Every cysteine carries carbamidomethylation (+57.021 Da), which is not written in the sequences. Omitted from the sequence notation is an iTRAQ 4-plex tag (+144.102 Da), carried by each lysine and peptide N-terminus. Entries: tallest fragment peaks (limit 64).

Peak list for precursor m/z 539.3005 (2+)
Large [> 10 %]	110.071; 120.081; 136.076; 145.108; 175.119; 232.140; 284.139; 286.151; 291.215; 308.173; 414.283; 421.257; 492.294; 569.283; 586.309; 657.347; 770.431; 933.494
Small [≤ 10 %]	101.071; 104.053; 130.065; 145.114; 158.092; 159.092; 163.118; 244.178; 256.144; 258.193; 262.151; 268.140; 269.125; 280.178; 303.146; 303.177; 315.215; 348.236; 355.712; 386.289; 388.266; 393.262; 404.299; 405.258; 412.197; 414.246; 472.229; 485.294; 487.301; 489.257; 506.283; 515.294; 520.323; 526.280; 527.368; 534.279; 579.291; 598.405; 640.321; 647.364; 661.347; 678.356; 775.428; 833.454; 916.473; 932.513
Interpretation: YIAPWQR
Conf.: 99%
Formula: C49[13C]3H76N13[15N]O11 | Monoisotopic mass: 1076.5889 Da | Precursor error: -2.3 ppm | Bonds covered: 6 of 6 | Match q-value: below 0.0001 | From protein: Cilia- and flagella-associated protein 43 (Cfap43, E9Q7R9) | Location: 1103-1109 | Organism: Mus musculus
Ions assigned: 101.071 is imm(Q), 136.076 is imm(Y), 145.108 is intact tag, 158.092 is y1-NH3, 159.092 is imm(W), 175.119 is y1, 256.144 is PW-CO internal, 280.178 is a1, 284.139 is PW internal, 286.151 is y2-NH3, 303.177 is y2, 308.173 is b1, 393.262 is a2, 412.197 is PWQ internal, 421.257 is b2, 472.229 is y3-NH3, 489.257 is y3, 492.294 is b3, 569.283 is y4-NH3, 586.309 is y4, 640.321 is y5-NH3, 657.347 is y5, 770.431 is y6, 775.428 is b5

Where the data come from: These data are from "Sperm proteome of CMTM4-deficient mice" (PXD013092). The sample was taken from Mus musculus. Conditions of this sample: material: sperm; itraq mix: Cmtm4 knockout and wild type. Protease used: trypsin. Spectra from Q Exactive.